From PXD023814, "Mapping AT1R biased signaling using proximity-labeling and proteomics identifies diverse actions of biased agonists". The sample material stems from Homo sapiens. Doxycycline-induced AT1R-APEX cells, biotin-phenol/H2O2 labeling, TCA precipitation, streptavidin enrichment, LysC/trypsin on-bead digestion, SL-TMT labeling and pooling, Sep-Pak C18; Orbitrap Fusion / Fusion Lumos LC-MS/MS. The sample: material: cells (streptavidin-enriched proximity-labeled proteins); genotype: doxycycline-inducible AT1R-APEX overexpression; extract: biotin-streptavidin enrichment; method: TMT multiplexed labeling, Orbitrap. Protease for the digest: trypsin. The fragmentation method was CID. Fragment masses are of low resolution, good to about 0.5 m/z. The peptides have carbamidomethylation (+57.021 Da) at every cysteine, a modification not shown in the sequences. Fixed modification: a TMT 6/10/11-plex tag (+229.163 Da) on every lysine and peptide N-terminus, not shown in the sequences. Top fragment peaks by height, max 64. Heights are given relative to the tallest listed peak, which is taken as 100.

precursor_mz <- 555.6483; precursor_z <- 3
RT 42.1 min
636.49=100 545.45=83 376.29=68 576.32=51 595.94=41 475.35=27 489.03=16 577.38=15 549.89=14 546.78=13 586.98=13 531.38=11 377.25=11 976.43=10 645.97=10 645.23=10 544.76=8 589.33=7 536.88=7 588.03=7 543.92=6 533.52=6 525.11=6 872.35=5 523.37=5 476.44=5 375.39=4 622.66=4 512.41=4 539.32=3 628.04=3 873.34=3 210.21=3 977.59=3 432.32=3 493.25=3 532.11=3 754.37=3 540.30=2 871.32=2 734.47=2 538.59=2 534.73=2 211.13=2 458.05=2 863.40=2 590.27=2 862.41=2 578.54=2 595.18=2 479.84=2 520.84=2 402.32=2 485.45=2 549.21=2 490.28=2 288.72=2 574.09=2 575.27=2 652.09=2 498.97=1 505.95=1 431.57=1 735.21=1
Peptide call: DPFSGENITVK
Confidence: 0.98
Mods: only the fixed ones | Theoretical neutral mass: 1663.9187 Da | Precursor mass error: +2.6 ppm | Cleavages seen: 6 of 10 | Protein: Protein FAM135A (FAM135A, Q9P2D6) | Residues: 665-675 | Organism: Homo sapiens | Neutral mass: 1663.923 Da | Order not shown by the fragments: D1-F3, S4-E6
Ions assigned: y1 376.29 | y2 475.35 | y3 576.32 | b3 589.33 | b6 862.41 | b7 976.43 | b7²⁺ 489.03 | b8²⁺ 545.45 | b9²⁺ 595.94 | b10²⁺ 645.23 | b9-H2O²⁺ 586.98 | b10-H2O²⁺ 636.49 | parent-H2O³⁺ 549.89 | y1 M+1 377.25 | y2 M+1 476.44 | y3 M+1 577.38 | b3 M+1 590.27 | b7 M+1 977.59